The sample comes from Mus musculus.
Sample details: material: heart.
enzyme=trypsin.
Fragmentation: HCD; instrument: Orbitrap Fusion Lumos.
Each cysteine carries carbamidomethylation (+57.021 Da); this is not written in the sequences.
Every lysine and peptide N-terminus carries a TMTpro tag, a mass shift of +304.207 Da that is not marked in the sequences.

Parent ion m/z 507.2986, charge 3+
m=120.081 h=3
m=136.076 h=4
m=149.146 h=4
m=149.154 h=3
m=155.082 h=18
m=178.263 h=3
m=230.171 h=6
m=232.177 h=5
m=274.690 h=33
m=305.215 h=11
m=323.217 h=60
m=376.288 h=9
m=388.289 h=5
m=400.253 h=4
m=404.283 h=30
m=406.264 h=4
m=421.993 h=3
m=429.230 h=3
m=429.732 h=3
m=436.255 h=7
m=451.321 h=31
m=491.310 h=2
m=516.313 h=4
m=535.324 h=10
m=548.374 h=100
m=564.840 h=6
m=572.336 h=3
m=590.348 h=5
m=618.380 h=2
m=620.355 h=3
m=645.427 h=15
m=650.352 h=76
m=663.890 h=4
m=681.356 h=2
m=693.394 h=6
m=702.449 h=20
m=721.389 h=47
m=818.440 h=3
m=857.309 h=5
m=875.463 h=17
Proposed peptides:
  VMDAPGPPK | 99%
Elemental formula: C56[13C]14H116N12[15N]4O18S
Theoretical neutral mass: 1518.8725 Da
Mass error: +0.9 ppm
Share of listed intensity explained: 85%
Bonds covered: 8 of 8
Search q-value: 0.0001
Source protein: Titin (Ttn, A2ASS6)
Position in protein: 17697-17705
Stretches of unproven order: none
Assigned peaks: [(155.082, "int PG"), (274.690, "y2++"), (305.215, "intact tag"), (323.217, "y3++"), (376.288, "a1+"), (400.253, "y5++"), (404.283, "b1+"), (451.321, "y1+"), (535.324, "b2+"), (548.374, "y2+"), (645.427, "y3+"), (650.352, "b3+"), (693.394, "a4+"), (702.449, "y4+"), (721.389, "b4+"), (818.440, "b5+"), (875.463, "b6+")]